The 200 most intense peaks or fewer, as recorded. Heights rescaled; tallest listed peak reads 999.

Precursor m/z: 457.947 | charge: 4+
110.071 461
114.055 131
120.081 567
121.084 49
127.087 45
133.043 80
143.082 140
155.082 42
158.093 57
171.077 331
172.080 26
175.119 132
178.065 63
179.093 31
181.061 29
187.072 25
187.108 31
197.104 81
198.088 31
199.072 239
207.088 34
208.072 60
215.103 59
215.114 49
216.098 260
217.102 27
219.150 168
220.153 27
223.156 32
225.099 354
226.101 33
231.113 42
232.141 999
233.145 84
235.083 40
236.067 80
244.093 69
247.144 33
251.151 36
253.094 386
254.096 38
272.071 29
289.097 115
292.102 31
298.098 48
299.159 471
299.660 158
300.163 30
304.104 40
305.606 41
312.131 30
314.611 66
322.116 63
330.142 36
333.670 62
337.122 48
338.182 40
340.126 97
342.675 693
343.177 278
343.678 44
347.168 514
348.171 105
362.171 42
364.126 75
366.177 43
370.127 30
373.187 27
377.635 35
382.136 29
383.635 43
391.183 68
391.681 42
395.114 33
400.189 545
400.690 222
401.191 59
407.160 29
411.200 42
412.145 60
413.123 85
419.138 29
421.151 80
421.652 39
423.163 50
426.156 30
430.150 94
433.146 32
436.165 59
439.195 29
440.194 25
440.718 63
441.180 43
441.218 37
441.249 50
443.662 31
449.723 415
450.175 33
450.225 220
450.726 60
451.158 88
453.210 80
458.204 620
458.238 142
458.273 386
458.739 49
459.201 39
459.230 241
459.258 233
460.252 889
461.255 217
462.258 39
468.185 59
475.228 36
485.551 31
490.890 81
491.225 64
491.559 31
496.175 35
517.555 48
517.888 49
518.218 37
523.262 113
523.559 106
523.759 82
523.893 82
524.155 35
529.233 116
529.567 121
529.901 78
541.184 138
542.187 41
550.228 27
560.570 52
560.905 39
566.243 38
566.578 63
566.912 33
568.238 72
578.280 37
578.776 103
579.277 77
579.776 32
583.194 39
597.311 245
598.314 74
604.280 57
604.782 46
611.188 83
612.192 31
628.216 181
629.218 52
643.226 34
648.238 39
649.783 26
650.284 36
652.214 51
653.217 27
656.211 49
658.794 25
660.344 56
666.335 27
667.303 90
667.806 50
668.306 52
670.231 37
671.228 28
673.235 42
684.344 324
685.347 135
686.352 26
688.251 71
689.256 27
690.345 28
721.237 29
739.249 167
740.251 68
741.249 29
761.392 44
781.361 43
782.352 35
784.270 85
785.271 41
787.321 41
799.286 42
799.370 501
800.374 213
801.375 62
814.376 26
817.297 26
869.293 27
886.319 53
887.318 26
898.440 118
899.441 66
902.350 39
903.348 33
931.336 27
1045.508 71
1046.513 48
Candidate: [+57.0215]-GEDHC[+57.0215]QFVDSHLDGR - more likely than not
Observed mass: 1827.759 Da
Peak labels: 110.071 [Imm-H], 120.081 [Imm-F], 121.084 [Imm-F isotope], 133.043 [Imm-C(cam)], 158.093 [y1-NH3], 175.119 [y1], 187.108 [VD-CO internal], 197.104 [SH-CO internal], 207.088 [SH-H2O internal], 215.103 [VD internal], 215.114 [y2-NH3], 216.098 [a2], 217.102 [a2 isotope], 219.150 [FV-CO internal], 220.153 [FV-CO internal isotope], 223.156 [HL-CO internal], 225.099 [SH internal], 226.101 [SH internal isotope], 232.141 [y2], 233.145 [y2 isotope], 244.093 [b2], 247.144 [FV internal], 251.151 [HL internal], 253.094 [DH internal], 254.096 [DH internal isotope], 289.097 [C[+57.0215]Q internal], 298.098 [HC[+57.0215] internal], 299.159 [y5++], 299.660 [y5++ isotope], 300.163 [y5++ 2nd isotope], 322.116 [DSH-H2O internal], 330.142 [y3-NH3], 333.670 [y6-H2O++], 338.182 [SHL internal], 340.126 [DSH internal], 342.675 [y6++], 343.177 [y6++ isotope], 343.678 [y6++ 2nd isotope], 347.168 [y3], 348.171 [y3 isotope], 362.171 [FVD internal], 364.126 [EDH-H2O internal], 366.177 [HLD internal], 382.136 [EDH internal], 383.635 [b6-H2O++], 391.183 [y7-H2O++], 391.681 [y7-H2O++ isotope], 400.189 [y7++], 400.690 [y7++ isotope], 401.191 [y7++ 2nd isotope], 413.123 [DHC[+57.0215] internal], 426.156 [HC[+57.0215]Q internal], 436.165 [C[+57.0215]QF internal], 439.195 [VDSH internal], 440.718 [y8-H2O++], 441.218 [y8-H2O++ isotope], 449.723 [y8++], 450.225 [y8++ isotope], 450.726 [y8++ 2nd isotope], 453.210 [DSHL internal], 460.252 [y4], 461.255 [y4 isotope], 462.258 [y4 2nd isotope], 468.185 [a4], 490.890 [y12+++], 491.225 [y12+++ isotope], 491.559 [y12+++ 2nd isotope], 496.175 [b4], 523.262 [y9++], 523.759 [y9++ isotope], 529.233 [y13+++], 529.567 [y13+++ isotope], 529.901 [y13+++ 2nd isotope], 541.184 [DHC[+57.0215]Q internal], 542.187 [DHC[+57.0215]Q internal isotope], 578.280 [y10-H2O++], 578.776 [y10-NH3++], 579.277 [y10-NH3++ isotope], 579.776 [y10-NH3++ 2nd isotope], 597.311 [y5], 598.314 [y5 isotope], 628.216 [a5], 629.218 [a5 isotope], 656.211 [b5], 658.794 [y11-NH3++], 666.335 [y6-H2O], 667.303 [y11++], 667.806 [y11++ isotope], 668.306 [y11++ 2nd isotope], 684.344 [y6], 685.347 [y6 isotope], 686.352 [y6 2nd isotope], 781.361 [y7-H2O], 784.270 [b6], 785.271 [b6 isotope], 799.370 [y7], 800.374 [y7 isotope], 801.375 [y7 2nd isotope], 898.440 [y8], 899.441 [y8 isotope], 903.348 [a7], 931.336 [b7], 1045.508 [y9], 1046.513 [y9 isotope]

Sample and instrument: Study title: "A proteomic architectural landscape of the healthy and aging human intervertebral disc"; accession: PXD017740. Derived from Homo sapiens. Sample details: material: intervertebral disc; extract: 4M guanidine hydrochloride extract, tryptic peptides; fraction: high pH reversed-phase fraction 2. Proteins were digested with trypsin. These are HCD spectra acquired on Orbitrap Fusion Lumos.